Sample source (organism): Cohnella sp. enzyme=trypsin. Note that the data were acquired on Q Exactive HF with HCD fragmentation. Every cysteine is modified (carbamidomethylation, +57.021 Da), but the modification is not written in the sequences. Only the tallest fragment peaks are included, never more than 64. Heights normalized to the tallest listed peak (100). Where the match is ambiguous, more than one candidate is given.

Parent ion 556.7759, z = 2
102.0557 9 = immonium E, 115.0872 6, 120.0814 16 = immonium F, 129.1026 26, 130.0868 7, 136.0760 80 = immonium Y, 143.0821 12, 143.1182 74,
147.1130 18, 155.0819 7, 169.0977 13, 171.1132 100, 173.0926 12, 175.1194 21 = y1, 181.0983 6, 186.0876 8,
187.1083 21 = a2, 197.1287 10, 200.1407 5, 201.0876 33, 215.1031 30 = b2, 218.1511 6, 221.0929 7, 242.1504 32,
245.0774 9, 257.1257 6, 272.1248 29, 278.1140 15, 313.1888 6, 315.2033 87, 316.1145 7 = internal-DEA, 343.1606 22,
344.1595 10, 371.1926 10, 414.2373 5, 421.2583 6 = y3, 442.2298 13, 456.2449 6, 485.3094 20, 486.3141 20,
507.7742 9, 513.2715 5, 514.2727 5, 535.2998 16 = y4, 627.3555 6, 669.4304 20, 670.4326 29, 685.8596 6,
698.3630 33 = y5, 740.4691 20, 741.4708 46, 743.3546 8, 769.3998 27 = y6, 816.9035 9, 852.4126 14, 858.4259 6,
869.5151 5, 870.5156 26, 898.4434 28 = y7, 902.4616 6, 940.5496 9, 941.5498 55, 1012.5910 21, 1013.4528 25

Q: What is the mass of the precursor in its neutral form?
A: 1111.537 Da, calculated as (m/z − 1.00728) × 2.

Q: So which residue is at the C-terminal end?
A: Arginine (R)

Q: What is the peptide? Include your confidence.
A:
1. VDEAYNFVR (very high, 99%)

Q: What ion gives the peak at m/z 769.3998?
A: At m/z 769.3998: y6, corresponding to the last 6 residues (AYNFVR), charge 1+.

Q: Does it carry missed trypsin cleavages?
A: None.

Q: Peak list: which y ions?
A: y1, y3, y4, y5, y6 and y7.

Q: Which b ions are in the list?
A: b2.